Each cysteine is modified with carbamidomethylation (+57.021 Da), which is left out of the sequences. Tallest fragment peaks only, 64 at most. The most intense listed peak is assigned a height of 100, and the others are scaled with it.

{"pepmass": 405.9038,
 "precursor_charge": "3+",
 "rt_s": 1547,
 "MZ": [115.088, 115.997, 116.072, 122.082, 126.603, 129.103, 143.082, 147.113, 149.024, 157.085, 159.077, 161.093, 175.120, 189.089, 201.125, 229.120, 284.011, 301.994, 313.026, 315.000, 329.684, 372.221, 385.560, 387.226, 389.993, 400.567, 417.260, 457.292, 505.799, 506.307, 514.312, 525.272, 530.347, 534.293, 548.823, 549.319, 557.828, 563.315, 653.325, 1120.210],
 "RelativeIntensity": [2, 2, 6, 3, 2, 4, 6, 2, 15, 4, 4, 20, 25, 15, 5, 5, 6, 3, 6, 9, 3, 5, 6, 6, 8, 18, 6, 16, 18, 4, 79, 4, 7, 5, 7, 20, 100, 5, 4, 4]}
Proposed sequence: TSNNRLLNKR
Reliability: confident
Modified residues: none | Chemical formula: C49H90N20O16 | Theoretical neutral mass: 1214.6844 Da | Share of listed intensity explained: 68% | Protein match: MAP kinase-activated protein kinase 3 (MAPKAPK3, Q16644) | Location: 356-365 | Species: Homo sapiens | Measured neutral mass: 1214.690 Da | Stretches of unproven order: N4-L6, N8-K9
Peak annotations:
161.09  a2
175.12  y1
189.09  b2
372.22  y9^3
417.26  y3
457.29  y7^2
505.80  y8-NH3^2
514.31  y8^2
530.35  y4
548.82  y9-H2O^2
549.32  y9-NH3^2
557.83  y9^2

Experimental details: The sample was prepared from Homo sapiens. Digested with trypsin. Spectra were acquired by HCD fragmentation.